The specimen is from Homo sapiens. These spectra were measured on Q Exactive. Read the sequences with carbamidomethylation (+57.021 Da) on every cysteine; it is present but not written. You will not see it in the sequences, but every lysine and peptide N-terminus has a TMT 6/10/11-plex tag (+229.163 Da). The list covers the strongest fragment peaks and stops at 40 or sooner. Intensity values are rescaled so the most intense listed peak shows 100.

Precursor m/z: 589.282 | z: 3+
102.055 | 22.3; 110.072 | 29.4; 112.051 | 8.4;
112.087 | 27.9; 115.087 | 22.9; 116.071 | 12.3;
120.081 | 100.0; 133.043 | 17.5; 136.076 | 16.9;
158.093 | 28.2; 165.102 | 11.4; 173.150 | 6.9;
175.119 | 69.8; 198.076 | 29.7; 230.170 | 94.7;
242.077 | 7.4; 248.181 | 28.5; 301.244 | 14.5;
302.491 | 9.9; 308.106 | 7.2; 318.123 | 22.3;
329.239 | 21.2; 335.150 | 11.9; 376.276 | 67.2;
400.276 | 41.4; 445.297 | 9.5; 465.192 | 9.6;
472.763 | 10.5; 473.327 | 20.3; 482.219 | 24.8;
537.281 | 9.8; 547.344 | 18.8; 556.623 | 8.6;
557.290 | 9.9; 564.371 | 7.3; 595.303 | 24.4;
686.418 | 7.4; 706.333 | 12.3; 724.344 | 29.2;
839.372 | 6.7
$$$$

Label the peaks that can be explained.
175.119 y1, 335.150 y2, 482.219 y3, 595.303 y4, 724.344 y5, 839.372 y6, 329.239 b1, 400.276 b2, 547.344 b3, 158.093 y1-NH3, 318.123 y2-NH3, 465.192 y3-NH3, 706.333 y5-H2O, 686.418 b4-NH3, 472.763 b7-H3PO4++, 537.281 b8-H3PO4++, 301.244 a1, 556.623 parent-H3PO4+++, 308.106 FC internal, 102.055 imm(E), 112.087 imm(R-NH3), 120.081 imm(F), 133.043 imm(C(cam)), 230.170 tag ion

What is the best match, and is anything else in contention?
VAFRGS[+79.9663]DEIFCR 99%

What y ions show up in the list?
y1, y2, y3, y4, y5 and y6.

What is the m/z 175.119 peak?
m/z 175.119 is due to y1, that is, the last residue (R), charge 1+.